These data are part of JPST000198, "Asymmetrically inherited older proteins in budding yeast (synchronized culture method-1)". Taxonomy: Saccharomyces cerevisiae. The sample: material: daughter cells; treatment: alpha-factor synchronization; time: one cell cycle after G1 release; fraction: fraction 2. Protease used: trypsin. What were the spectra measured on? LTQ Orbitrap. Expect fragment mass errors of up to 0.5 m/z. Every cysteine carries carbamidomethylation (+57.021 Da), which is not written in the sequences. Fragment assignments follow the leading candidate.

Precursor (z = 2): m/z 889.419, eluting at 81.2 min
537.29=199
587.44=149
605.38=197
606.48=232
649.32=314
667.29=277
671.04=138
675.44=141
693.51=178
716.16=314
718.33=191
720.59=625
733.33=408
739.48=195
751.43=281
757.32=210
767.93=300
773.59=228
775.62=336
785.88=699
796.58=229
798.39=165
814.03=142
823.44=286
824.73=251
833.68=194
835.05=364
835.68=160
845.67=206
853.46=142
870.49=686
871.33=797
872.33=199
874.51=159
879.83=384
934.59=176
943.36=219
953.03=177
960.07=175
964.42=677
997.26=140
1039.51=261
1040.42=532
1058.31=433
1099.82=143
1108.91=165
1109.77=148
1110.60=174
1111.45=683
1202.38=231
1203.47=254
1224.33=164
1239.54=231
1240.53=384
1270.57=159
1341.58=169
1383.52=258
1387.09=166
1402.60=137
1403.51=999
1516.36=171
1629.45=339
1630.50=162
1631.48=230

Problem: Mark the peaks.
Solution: y8 (964.42), y9 (1111.45), y10 (1240.53), y11 (1403.51), b5 (667.29), b7 (943.36), b8 (1058.31), b11 (1383.52), b8-H2O (1040.42)

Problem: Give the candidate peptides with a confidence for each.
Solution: TCIYEFEDPEVLEK(+6.02)
Confidence: 99%
Alternative assignments: none close

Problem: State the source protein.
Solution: RNA annealing protein YRA2 (YRA2, P36036), residues 103 to 116.

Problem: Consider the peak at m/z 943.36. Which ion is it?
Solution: The peak at m/z 943.36 is b7: the first 7 residues (TCIYEFE), charge 1+.

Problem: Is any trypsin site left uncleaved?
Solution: None.

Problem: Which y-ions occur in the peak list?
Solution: y8, y9, y10 and y11.